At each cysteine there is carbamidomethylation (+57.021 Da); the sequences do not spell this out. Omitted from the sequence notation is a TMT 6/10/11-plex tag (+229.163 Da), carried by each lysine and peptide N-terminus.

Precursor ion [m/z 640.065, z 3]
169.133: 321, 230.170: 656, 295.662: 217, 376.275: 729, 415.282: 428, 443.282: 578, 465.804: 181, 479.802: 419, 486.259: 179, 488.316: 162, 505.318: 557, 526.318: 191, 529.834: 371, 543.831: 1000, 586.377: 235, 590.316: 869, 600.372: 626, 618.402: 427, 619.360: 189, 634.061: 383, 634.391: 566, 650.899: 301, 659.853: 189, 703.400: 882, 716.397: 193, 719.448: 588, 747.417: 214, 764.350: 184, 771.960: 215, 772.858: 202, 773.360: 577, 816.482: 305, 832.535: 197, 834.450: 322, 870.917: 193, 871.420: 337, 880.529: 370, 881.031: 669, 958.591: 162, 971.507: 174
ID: KIEEQLTLEK - 0.99
Molecular formula: C78[13C]12H155N16[15N]3O25
Theoretical neutral mass: 1917.1755 Da
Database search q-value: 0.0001
Protein match: Serpin domain-containing protein (SERPINB1, A0ABI7ZJH1)
Protein positions: 321-330
Residues whose order the peaks leave open: K1-E3
Assignments:
b5^2: 543.831
y1: 376.275
cleaved tag: 230.170
b6^2: 600.372
y4: 719.448
precursor-17^3: 634.391
y2: 505.318
b3^2: 415.282
y3: 618.402
b4^2: 479.802
precursor-18^3: 634.061
b7^2: 650.899
b9^2: 771.960
y5: 832.535
b4: 958.591

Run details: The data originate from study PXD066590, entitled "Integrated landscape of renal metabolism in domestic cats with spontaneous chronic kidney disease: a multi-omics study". Taxonomy: Felis catus. Sample conditions: material: kidney medulla. Proteolysis was carried out with trypsin. Source instrument: Orbitrap Fusion Lumos.